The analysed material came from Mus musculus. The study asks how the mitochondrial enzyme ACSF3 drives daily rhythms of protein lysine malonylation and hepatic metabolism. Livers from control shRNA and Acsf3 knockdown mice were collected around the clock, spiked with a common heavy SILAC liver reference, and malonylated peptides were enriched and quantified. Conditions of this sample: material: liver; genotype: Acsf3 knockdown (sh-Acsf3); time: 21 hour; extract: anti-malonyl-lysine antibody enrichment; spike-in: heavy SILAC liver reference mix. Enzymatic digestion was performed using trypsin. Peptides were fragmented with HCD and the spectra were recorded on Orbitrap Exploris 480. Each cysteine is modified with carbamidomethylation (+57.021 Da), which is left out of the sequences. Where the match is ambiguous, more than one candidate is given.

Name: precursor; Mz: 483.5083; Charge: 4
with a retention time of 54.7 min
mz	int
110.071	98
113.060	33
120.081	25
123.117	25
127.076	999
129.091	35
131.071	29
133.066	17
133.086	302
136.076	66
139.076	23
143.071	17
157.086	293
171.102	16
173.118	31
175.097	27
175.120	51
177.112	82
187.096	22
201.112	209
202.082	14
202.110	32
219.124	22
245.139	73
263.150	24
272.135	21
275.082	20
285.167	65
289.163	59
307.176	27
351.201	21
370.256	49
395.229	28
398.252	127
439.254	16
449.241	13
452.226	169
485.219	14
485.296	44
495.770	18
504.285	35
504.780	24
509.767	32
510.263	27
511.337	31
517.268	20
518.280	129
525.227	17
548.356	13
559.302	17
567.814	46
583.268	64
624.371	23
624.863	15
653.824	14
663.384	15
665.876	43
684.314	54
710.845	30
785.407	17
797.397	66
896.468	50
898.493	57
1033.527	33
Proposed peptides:
- RQLLNCLHVITMYNR: 0.99
PTMs: only the fixed ones
Calculated mass: 1930.0029 Da
Error: +0.6 ppm
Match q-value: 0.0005
Protein: Glycogen phosphorylase, liver form (Pygl, Q9ET01)
Location: 576-590
Protein's organism: Mus musculus
Assigned peaks: 175.120 y(1) | 289.163 y(2) | 452.226 y(3) | 583.268 y(4) | 684.314 y(5) | 797.397 y(6) | 896.468 y(7) | 1033.527 y(8) | 517.268 y(8) 2+ | 653.824 y(10) 2+ | 710.845 y(11) 2+ | 285.167 b(2) | 398.252 b(3) | 511.337 b(4) | 785.407 b(6) | 898.493 b(7) | 518.280 b(8) 2+ | 567.814 b(9) 2+ | 272.135 y(2)-NH3 | 509.767 b(8)-NH3 2+ | 559.302 b(9)-NH3 2+ | 665.876 b(11)-H2O 2+ | 370.256 a(3) | 525.227 int(NCLH) | 110.071 immonium H | 136.076 immonium Y